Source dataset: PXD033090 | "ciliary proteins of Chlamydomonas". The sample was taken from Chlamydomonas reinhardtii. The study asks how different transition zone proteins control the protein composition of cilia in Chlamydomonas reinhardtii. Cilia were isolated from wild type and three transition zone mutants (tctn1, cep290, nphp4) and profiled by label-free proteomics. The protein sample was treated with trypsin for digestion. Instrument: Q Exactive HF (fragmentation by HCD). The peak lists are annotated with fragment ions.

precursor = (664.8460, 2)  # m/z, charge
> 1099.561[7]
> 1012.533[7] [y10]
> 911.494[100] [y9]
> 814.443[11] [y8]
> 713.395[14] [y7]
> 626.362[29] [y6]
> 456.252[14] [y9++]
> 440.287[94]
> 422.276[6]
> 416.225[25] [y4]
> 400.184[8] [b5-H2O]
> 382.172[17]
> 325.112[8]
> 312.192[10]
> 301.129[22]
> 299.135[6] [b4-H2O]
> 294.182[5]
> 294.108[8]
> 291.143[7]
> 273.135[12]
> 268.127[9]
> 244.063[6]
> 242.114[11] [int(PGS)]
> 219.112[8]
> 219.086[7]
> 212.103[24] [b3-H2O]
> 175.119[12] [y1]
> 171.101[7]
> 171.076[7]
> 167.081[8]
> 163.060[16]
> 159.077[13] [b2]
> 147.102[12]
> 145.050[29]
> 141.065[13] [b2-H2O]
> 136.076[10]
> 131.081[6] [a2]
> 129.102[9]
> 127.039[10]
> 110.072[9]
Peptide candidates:
  GTASTPTSPLPGSR (confidence 0.99)
Mods: none; Elemental formula: C55H93N17O21; Calculated monoisotopic mass: 1327.6732 Da; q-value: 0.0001; Residues the ladder does not order: G1-T2, A3-S4, P9-L10, P11-S13